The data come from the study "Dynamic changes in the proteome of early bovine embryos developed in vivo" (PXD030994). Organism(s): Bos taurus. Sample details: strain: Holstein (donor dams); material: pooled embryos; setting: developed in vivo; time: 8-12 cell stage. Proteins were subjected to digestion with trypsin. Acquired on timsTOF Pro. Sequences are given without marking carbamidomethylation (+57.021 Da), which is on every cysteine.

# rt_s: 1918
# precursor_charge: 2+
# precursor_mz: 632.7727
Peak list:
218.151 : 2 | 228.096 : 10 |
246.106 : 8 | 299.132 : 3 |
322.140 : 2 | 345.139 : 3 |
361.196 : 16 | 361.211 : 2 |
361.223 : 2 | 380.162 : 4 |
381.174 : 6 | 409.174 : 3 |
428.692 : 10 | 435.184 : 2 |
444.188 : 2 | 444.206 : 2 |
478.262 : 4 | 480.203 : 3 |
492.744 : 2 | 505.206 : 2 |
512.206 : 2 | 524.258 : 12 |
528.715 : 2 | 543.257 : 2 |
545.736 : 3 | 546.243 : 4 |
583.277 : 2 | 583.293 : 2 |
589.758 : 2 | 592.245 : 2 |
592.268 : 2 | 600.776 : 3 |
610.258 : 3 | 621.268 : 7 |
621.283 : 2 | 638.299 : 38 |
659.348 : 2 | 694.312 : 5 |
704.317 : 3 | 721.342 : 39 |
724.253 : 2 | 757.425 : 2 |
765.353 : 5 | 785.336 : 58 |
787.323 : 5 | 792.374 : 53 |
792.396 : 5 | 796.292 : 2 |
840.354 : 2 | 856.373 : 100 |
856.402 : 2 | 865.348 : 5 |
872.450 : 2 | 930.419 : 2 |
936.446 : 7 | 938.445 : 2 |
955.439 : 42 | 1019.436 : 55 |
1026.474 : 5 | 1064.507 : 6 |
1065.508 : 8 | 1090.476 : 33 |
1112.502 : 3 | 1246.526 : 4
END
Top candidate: SSAYAM(ox)NYWR
Conf.: almost certain
Other candidates: none close
Share of listed intensity explained: 79%
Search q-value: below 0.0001
Precursor neutral mass: 1263.531 Da
Order not shown by the fragments: W9-R10
Peak identities: {"y2": 361.196, "y3": 524.258, "y4": 638.299, "y5": 785.336, "y6": 856.373, "y6^2": 428.692, "y7": 1019.436, "y8": 1090.476, "y8^2": 545.736, "b3": 246.106, "b4": 409.174, "b5": 480.203, "y4-17": 621.283, "y5-64": 721.342, "y6-64": 792.374, "y7-64": 955.439, "y8-64": 1026.474, "b3-18": 228.096, "b7-17": 724.253, "b8-64": 840.354, "a4": 381.174, "parent-64^2": 600.776, "int SAY": 322.140}
Probable co-eluting peptide: VTGADVPM(ox)PYAK, 2+, precursor 632.81. Ions: b5 444.206, y4 478.262, y8 936.446, y10 1064.507